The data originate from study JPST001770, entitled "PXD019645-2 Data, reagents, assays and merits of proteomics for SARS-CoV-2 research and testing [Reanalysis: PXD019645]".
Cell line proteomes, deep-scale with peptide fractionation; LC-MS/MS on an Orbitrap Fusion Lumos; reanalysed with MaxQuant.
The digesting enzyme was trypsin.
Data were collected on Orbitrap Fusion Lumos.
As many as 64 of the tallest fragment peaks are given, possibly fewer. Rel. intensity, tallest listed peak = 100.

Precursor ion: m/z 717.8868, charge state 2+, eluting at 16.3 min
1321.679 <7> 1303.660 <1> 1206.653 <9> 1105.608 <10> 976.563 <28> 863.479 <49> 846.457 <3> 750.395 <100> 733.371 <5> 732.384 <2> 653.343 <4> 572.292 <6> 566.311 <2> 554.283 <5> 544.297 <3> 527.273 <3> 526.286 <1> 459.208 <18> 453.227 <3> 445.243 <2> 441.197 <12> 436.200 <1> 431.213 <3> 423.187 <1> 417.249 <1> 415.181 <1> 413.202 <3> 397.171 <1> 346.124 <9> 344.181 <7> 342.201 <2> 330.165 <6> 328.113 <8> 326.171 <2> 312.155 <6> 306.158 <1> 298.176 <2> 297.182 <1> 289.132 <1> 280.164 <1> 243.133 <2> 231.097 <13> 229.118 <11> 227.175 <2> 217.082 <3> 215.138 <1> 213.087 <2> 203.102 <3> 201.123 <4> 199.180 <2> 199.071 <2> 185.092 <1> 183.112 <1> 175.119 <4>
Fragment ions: y6 750.395; y7 863.479; y8 976.563; b4 459.208; TE internal 231.097; b4-H2O 441.197; b2 229.118; y9 1105.608; y10 1206.653; DTE internal 346.124; DTE-H2O internal 328.113; TEI internal 344.181; y11 1321.679; b3-H2O 312.155; b3 330.165; b5 572.292; b5-H2O 554.283; y6-NH3 733.371; y1 175.119; y5 653.343; a2 201.123; y9-H2O++ 544.297; a4 431.213; TE-CO internal 203.102; DT internal 217.082; y3 453.227; y7-NH3 846.457; TEI-H2O internal 326.171; LPS internal 298.176; EI internal 243.133; TE-H2O internal 213.087; PSLF internal 445.243; y6-H2O 732.384; DT-H2O internal 199.071; y4 566.311; IL internal 227.175; IL-CO internal 199.180; y3-NH3 436.200; LPS-H2O internal 280.164; PS internal 185.092; y2 306.158; y2-NH3 289.132; EI-CO internal 215.138; y11-H2O 1303.660
Possible peptides: {"IDTEILPSLFMR": 0.80, "IDTELLPSLFMR": 0.20}
I/L variants: identical fragment masses.
Observed mass: 1433.759 Da